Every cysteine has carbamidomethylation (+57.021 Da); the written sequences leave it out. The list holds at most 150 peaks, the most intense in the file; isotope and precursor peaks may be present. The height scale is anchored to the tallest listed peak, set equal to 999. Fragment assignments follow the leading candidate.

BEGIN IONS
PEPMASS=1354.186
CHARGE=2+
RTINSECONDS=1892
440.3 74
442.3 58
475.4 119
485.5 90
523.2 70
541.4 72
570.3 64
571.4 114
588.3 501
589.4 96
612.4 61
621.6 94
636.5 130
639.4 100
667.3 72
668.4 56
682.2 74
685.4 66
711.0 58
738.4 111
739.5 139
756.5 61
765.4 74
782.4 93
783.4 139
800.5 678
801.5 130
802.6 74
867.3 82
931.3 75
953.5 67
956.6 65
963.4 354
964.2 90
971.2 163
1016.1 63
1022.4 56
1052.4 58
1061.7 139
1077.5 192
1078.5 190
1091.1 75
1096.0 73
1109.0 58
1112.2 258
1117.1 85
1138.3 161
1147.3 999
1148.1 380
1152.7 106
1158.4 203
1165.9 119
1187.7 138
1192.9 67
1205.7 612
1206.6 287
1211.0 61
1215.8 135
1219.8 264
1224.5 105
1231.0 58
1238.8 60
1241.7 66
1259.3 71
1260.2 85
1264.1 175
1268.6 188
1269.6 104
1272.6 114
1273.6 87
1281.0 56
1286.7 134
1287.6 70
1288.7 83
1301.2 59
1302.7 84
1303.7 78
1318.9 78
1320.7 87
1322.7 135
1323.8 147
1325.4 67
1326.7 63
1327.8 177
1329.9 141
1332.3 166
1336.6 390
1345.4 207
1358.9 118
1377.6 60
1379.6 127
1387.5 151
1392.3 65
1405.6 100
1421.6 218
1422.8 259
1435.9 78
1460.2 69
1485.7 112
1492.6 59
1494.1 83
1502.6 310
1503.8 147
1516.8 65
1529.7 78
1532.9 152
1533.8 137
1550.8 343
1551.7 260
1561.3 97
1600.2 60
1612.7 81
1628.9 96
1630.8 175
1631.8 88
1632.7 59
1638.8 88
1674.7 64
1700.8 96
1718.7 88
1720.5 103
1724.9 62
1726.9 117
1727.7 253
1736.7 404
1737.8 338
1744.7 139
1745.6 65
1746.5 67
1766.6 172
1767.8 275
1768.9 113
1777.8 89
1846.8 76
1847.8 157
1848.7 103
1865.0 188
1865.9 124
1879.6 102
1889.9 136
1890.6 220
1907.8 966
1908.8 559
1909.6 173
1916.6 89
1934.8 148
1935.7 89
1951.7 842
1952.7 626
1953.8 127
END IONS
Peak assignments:
475.4 → y4
588.3 → y5
800.5 → y7
963.4 → y8
1077.5 → y9
1205.7 → y10
1320.7 → y11
1421.6 → y12
1550.8 → y13
1736.7 → y14
1865.0 → y15
1951.7 → y16
1061.7 → y18 2+
1112.2 → y19 2+
1219.8 → y21 2+
756.5 → b8
1286.7 → b12
1387.5 → b13
1502.6 → b14
1630.8 → b15
1744.7 → b16
1907.8 → b17
570.3 → y5-H2O
685.4 → y6-H2O
782.4 → y7-H2O
783.4 → y7-NH3
1846.8 → y15-H2O
1847.8 → y15-NH3
1934.8 → y16-NH3
738.4 → b8-H2O
953.5 → b10-H2O
1268.6 → b12-H2O
1485.7 → b14-NH3
1612.7 → b15-H2O
1726.9 → b16-H2O
1727.7 → b16-NH3
1889.9 → b17-H2O
1345.4 → p-H2O 2+
589.4 → y5 M+1
801.5 → y7 M+1
1206.6 → y10 M+1
1287.6 → b12 M+1
1503.8 → b14 M+1
1551.7 → y13 M+1
1631.8 → b15 M+1
1737.8 → y14 M+1
1745.6 → b16 M+1
1848.7 → y15-NH3 M+1
1865.9 → y15 M+1
1908.8 → b17 M+1
1935.7 → y16-NH3 M+1
1952.7 → y16 M+1
Hits:
  LGVSQTAVSQWETDKNYPDINTIK, probability 0.99
Calculated monoisotopic mass: 2706.3501 Da; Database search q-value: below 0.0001; Source protein: XRE family transcriptional regulator (B2M23_19735, A0AAC9W501); Protein positions: 22-45; Species: Eubacterium limosum

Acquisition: Source organism: Eubacterium limosum. The digest was prepared with trypsin. The instrument in this experiment was Orbitrap Fusion. MS2 resolution: low (0.5 m/z tolerance).